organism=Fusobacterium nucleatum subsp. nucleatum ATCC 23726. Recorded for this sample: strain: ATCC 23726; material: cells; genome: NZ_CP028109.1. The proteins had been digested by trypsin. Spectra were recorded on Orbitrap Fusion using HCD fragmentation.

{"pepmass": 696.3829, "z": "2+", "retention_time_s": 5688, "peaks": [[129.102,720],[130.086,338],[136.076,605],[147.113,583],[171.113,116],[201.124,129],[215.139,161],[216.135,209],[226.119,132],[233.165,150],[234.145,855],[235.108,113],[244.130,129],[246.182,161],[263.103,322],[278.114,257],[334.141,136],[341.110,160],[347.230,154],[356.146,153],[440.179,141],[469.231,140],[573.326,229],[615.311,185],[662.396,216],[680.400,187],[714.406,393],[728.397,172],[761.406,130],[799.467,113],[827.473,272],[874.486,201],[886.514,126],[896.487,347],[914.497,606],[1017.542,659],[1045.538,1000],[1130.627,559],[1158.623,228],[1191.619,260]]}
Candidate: LTERDIVSMISK
Conf.: about even
Other candidates: LTERDLVSMISK (about even)
Labelled peaks, assuming the first:
  129.102 y(1)-18
  130.086 y(1)-17
  147.113 y(1)
  201.124 int IS
  215.139 b(2)
  216.135 y(2)-18
  234.145 y(2)
  347.230 y(3)
  615.311 b(5)
  728.397 b(6)
  896.487 b(8)-18
  914.497 b(8)
  1017.542 a(9)
  1045.538 b(9)
  1130.627 a(10)
  1158.623 b(10)